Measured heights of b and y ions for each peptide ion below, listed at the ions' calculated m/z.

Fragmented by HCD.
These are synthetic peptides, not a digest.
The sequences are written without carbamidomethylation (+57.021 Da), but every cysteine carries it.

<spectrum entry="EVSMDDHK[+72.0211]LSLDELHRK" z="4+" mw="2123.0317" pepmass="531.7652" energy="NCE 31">
<moz>147.113 220.640 228.138 229.118 277.182 303.214 316.150 341.703 440.273 483.272 499.275 521.614 553.357 555.817 559.957 562.263 603.637 632.648 655.875 724.404 781.918 797.426 839.431 904.952 948.468 997.543 1110.627 1310.743</moz>
<intensity>56 6 35 15 25 2 11 21 36 22 34 8 11 1 61 4 32 100 24 8 4 20 8 2 6 4 2 5</intensity>
<ann>"y1" "y3++" "y5+++" "b2" "y4++" "y2" "b3" "y5++" "y3" "y11+++" "y8++" "y12+++" "y4" "y9++" "y13+++" "b14+++" "y14+++" "y15+++" "y10++" "y11++" "y12++" "y6" "y13++" "y14++" "y15++" "y8" "y9" "y10"</ann>
</spectrum>

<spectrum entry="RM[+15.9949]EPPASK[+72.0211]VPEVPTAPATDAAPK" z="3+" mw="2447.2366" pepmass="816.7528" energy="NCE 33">
<moz>147.113 244.166 314.150 315.203 349.668 385.706 386.240 421.224 433.186 493.242 501.267 520.275 530.239 542.776 569.809 591.303 602.314 634.330 655.824 673.352 682.856 698.329 705.358 770.404 785.361 832.449 841.441 942.489 985.477 1039.542 1067.528 1084.546 1138.610 1267.653 1310.641 1364.706 1409.709 1463.774</moz>
<intensity>4 11 2 3 1 3 6 1 8 9 2 11 3 13 3 2 4 3 4 2 4 24 3 37 13 1 11 8 30 100 1 57 9 2 8 37 7 1</intensity>
<ann>"y1" "y2" "b5++" "y3" "b6++" "y8++" "y4" "y9++" "b3" "b8++" "y5" "y11++" "b4" "b9++" "y12++" "b10++" "y6" "y13++" "b11++" "y7" "y14++" "b6" "b12++" "y8" "b7" "y16++" "y9" "y10" "b8" "y11" "b20++" "b9" "y12" "y13" "b11" "y14" "b12" "y15"</ann>
</spectrum>

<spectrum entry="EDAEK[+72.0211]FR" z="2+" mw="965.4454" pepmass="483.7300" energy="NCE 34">
<moz>175.119 322.187 522.303 651.346 722.383</moz>
<intensity>100 8 15 43 92</intensity>
<ann>"y1" "y2" "y3" "y4" "y5"</ann>
</spectrum>